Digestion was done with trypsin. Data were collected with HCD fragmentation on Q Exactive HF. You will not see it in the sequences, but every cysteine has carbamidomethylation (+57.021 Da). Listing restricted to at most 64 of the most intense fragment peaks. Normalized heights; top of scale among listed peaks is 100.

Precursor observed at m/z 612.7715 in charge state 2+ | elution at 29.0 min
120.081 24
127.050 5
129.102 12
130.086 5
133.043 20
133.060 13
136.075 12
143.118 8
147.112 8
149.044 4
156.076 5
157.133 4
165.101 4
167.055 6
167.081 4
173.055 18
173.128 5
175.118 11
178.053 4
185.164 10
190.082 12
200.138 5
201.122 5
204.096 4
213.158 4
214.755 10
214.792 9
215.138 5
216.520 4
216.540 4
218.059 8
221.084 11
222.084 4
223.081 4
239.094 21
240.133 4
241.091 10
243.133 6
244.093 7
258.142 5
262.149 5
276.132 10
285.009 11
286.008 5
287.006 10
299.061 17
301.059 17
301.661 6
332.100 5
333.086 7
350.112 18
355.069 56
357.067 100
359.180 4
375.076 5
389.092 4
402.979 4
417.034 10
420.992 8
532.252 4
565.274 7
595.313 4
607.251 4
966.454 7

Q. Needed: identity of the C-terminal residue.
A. Asparagine (N).

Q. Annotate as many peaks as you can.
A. [(133.060, "y1 +N"), (190.082, "y2 +G"), (350.112, "y3 +C"), (607.251, "y6 +SGL"), (276.132, "b2 +FQ"), (173.055, "y2-NH3"), (332.100, "y3-H2O"), (333.086, "y3-NH3"), (120.081, "Imm-F"), (133.043, "Imm-C(cam)")]

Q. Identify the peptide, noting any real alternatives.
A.
1. FQDQVSGLCGN	99%

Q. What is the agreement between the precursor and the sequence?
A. The mass error is +3.6 ppm, as the calculated m/z is 612.7693.

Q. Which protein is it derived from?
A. Mucin-2 (Fcgbpl1, E9PVG8), residues 187 to 197.